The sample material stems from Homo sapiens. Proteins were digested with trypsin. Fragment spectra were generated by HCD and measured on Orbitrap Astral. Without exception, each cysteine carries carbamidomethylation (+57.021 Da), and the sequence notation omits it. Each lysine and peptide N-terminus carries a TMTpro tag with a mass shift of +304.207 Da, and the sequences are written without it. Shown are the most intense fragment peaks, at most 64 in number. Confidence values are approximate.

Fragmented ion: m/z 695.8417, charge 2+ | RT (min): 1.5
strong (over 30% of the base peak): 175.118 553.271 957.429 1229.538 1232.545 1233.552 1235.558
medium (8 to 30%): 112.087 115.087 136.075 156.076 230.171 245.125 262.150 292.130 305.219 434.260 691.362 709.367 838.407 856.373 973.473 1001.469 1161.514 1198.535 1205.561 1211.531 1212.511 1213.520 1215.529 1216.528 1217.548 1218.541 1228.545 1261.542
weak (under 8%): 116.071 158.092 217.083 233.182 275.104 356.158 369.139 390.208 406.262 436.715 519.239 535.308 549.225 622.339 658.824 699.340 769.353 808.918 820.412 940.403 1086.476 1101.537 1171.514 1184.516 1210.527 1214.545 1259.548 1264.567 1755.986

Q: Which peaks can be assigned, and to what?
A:
y_1 175.12
y_2 262.15
y_3 390.21
y_4 553.27
y_6 769.35
y_7 856.37
y_8 957.43
b_1 434.26
b_2 535.31
b_3 622.34
b_4 709.37
b_5 838.41
b_6 1001.47
y_1-NH3 158.09
y_2-NH3 245.13
y_8-NH3 940.40
b_4-H2O 691.36
b_8-H2O 1198.54
a_1 406.26
a_6 973.47
immonium R-NH3 112.09
immonium Y 136.08

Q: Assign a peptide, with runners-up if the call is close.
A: ETSSEYQSR (confident)